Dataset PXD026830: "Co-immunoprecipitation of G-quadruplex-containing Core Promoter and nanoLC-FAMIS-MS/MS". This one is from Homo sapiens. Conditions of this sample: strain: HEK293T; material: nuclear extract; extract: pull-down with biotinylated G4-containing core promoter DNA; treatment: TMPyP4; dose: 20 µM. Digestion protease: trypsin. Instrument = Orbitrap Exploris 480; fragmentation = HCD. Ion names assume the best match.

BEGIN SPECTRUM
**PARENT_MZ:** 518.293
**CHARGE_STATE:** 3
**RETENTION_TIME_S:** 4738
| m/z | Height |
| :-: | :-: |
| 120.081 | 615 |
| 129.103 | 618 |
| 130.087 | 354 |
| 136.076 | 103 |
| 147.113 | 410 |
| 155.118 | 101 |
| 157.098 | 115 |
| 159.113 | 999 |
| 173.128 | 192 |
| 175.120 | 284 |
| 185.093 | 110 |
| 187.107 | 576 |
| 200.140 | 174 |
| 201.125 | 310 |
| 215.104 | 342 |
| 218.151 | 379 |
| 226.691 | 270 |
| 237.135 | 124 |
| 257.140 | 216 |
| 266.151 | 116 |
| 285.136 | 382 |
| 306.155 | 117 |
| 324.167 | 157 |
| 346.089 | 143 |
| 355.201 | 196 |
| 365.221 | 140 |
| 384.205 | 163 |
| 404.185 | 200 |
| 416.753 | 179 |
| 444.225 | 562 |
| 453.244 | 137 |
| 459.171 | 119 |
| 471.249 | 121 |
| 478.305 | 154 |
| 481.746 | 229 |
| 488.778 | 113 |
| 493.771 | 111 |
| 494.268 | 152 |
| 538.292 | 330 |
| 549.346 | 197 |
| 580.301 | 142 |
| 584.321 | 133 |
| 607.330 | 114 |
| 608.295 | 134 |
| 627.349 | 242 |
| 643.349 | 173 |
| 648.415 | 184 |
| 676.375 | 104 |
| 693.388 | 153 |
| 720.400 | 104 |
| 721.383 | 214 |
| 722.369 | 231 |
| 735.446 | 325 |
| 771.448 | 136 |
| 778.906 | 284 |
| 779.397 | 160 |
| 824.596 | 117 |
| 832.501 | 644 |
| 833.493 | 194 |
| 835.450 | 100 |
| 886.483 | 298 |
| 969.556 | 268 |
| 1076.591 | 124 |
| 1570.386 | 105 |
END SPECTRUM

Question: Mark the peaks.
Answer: 147.113 is y1, 218.151 is y2, 365.221 is y3, 478.305 is y4, 549.346 is y5, 648.415 is y6, 735.446 is y7, 832.501 is y8, 416.753 is y8^2+, 969.556 is y9, 627.349 is y11^2+, 720.400 is y13^2+, 201.125 is b2, 584.321 is b5, 721.383 is b6, 453.244 is b8^2+, 538.292 is b10^2+, 129.103 is y1-18, 130.087 is y1-17, 200.140 is y2-18, 493.771 is b9-18^2+, 173.128 is a2, 693.388 is a6, 157.098 is int(PS-28), 159.113 is int(SV-28), 185.093 is int(PS), 187.107 is int(SV), 237.135 is int(VH), 257.140 is int(HF-28), 285.136 is int(HF), 324.167 is int(SVH), 355.201 is int(PSVA), 384.205 is int(VHF), 120.081 is F immonium

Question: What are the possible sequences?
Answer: LSVHFHPSVALFAK
ID confidence: firm, 99%

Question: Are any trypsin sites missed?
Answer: Missed sites: 0.

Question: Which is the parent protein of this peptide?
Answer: CCAAT/enhancer-binding protein zeta (CEBPZ, Q03701), residues 719 to 732.

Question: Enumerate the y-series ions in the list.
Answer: y1, y2, y3, y4, y5, y6, y7, y8, y9, y11 and y13.